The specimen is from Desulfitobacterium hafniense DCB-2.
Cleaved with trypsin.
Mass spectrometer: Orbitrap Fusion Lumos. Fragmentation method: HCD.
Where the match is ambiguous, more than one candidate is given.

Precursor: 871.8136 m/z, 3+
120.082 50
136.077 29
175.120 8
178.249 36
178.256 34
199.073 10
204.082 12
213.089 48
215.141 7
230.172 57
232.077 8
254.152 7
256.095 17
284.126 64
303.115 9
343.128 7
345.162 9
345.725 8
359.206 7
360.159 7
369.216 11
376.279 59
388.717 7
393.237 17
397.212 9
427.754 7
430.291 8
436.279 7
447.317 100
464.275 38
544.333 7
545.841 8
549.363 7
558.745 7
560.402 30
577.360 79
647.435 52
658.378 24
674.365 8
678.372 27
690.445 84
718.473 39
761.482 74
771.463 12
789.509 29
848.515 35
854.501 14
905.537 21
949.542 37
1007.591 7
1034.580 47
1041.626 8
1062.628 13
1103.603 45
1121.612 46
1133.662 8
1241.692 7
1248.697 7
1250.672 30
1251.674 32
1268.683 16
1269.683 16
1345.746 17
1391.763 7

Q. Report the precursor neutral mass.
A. It is 2612.419 Da, since (m/z − 1.00728) × 3 gives that value.

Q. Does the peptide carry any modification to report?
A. Yes. Modification list: a TMT 6/10/11-plex tag on the N-terminus, carbamidomethylation on C15 and a TMT 6/10/11-plex tag on K21.

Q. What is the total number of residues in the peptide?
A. Residue count: 21.

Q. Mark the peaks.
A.
376.279,y1
447.317,y2
560.402,y3
647.435,y4
718.473,y5
789.509,y6
949.542,y7
1062.628,y8
1133.662,y9
1248.697,y10
1345.746,y11
393.237,b1
464.275,b2
577.360,b3
690.445,b4
761.482,b5
848.515,b6
905.537,b7
1034.580,b8
1121.612,b9
1268.683,b10
430.291,y2-NH3
1103.603,b9-H2O
1250.672,b10-H2O
436.279,a2
549.363,a3
204.082,internal C[Carbamidomethyl]A-CO
213.089,internal PD
232.077,internal C[Carbamidomethyl]A
284.126,internal PDA
303.115,internal C[Carbamidomethyl]AA
345.162,internal ALC[Carbamidomethyl]
360.159,internal FPD
397.212,internal PDAL
120.082,F immonium
136.077,Y immonium
230.172,tag ion
1251.674,b10-H2O iso1
1269.683,b10 iso1

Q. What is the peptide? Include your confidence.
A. [TMT6plex]-YAIIASGESFPDALC[Carbamidomethyl]AASLAK[TMT6plex] (0.99)

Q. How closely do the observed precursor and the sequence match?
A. Theoretical m/z 871.8048; mass error +10.1 ppm.

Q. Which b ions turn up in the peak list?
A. b1, b2, b3, b4, b5, b6, b7, b8, b9 and b10.